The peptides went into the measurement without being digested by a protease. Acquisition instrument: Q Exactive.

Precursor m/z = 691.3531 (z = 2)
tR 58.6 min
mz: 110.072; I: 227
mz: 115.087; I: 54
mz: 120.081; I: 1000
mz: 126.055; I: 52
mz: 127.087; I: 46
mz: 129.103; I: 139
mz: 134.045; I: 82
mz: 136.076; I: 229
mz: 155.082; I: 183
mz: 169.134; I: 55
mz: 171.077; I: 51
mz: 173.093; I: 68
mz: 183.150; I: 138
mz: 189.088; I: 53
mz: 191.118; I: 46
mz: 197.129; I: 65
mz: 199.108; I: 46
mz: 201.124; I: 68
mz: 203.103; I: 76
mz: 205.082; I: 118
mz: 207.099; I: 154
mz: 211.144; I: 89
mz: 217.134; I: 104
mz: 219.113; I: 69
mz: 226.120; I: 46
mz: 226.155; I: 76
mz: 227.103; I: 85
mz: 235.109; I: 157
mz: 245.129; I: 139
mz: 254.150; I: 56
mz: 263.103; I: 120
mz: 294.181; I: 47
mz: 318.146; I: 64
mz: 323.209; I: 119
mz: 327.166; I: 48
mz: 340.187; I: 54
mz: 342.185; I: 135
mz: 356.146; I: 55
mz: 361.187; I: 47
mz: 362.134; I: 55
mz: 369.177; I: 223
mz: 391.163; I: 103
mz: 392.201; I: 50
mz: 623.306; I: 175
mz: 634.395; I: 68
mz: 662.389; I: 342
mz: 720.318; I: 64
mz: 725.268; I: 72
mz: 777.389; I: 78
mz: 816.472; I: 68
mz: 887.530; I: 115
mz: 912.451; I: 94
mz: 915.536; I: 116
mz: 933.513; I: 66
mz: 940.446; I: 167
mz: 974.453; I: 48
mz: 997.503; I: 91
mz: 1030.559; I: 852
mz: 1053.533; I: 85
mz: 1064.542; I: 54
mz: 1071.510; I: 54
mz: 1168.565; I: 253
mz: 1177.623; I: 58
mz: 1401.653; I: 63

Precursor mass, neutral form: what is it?
It comes to 1380.692 Da, via (m/z − 1.00728) × 2.

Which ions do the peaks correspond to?
134.045  y1 +D
205.082  y2 +A
720.318  y7
323.209  b3 +PPK
662.389  b6 +PEL
915.536  b9 +PGV
1030.559  b10 +D
1177.623  b11 +F
634.395  a6
254.150  internal-PGV
340.187  internal-PEL
369.177  internal-PGVD
120.081  Imm-F

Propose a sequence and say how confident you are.
PPKPELPGVDFAD, 99%

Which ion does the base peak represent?
The signal at m/z 120.081 is annotated Imm-F: the immonium ion of phenylalanine.